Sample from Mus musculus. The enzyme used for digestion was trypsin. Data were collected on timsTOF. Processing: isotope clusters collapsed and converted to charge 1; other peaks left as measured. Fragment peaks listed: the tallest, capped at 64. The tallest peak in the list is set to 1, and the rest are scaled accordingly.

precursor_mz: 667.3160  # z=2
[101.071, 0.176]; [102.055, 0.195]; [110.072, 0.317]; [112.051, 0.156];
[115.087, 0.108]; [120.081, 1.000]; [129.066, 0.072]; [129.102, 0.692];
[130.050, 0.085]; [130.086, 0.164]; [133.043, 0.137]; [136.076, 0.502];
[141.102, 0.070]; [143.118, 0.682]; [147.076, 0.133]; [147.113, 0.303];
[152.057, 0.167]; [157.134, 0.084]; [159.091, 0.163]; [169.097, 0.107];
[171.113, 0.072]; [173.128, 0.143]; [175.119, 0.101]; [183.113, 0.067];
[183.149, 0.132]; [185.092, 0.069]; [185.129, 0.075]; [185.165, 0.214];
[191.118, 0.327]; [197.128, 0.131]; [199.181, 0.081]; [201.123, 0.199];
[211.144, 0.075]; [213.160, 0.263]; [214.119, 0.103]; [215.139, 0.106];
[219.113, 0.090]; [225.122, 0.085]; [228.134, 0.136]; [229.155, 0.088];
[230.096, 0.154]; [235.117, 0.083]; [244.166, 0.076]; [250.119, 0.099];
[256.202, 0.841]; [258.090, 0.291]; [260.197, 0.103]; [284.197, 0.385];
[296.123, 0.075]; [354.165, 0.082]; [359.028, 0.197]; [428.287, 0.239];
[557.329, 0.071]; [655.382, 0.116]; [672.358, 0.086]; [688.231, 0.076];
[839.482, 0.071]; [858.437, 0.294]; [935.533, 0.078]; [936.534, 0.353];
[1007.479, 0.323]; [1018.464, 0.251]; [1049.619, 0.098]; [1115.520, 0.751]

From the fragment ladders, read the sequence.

Converting the precursor at m/z 667.3160 (2+) to neutral mass gives 1332.617 Da.

y ions, from the C-terminus, starting at water plus a proton (19.018):
y1 147.113: +128.095 = K
y2 260.197: +113.084 = L/I
y4 428.287: +168.090 = tentatively A + P, order unknown
y5 557.329: +129.042 = E
y6 672.358: +115.029 = D
y7 858.437: +186.079 = W
y8 1018.464: +160.027 = C(+57.02)
y9 1115.520: +97.056 = P
Mass difference, last y ion to MH+: 218.10 = tentatively A + F, order unknown

So far the sequence reads (218.10 Da)PC[Carbamidomethyl]WDE(168.090 Da)LK, with masses in place of the unread parts. Leu and Ile weigh the same, so both are written L.

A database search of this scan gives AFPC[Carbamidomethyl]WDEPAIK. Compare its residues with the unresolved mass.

218.10 Da is AF, whose residues add up to 218.106.
168.090 Da is PA, whose residues add up to 168.090.
The whole peptide comes to 1332.617 Da, against 1332.617 measured.

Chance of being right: 0.99
Peak annotations: E immonium at 102.055, F immonium at 120.081, y1-H2O at 129.102, y1-NH3 at 130.086, C(cam) immonium at 133.043, y1 at 147.113, W immonium at 159.091, a2 at 191.118, b2 at 219.113, y2 at 260.197, y4 at 428.287, y5 at 557.329, y6 at 672.358, y7 at 858.437, y8 at 1018.464, y9 at 1115.520